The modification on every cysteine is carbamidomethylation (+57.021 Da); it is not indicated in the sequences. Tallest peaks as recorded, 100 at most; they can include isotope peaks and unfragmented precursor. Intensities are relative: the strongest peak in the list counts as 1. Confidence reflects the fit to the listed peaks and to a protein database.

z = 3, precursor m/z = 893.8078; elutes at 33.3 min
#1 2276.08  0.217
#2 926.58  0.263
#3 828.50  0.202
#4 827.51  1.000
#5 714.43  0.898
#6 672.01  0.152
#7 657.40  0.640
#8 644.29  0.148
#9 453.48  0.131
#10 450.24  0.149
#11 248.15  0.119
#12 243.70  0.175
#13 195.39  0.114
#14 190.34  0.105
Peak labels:
m/z 195.39: y3++
m/z 714.43: y6
m/z 827.51: y7
m/z 450.24: y8++
m/z 644.29: b6
m/z 926.58: b17++
m/z 828.50: y7 iso1
First choice: AFLKPSHCVILDEPSSAIDPIIEK
Estimated probability: 0.60
Neutral mass: 2678.402 Da

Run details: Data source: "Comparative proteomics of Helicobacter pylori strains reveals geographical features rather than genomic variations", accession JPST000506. Sample details: organism: Helicobacter pylori. Proteolysis was carried out with trypsin. Fragment m/z values are accurate only to about 0.5.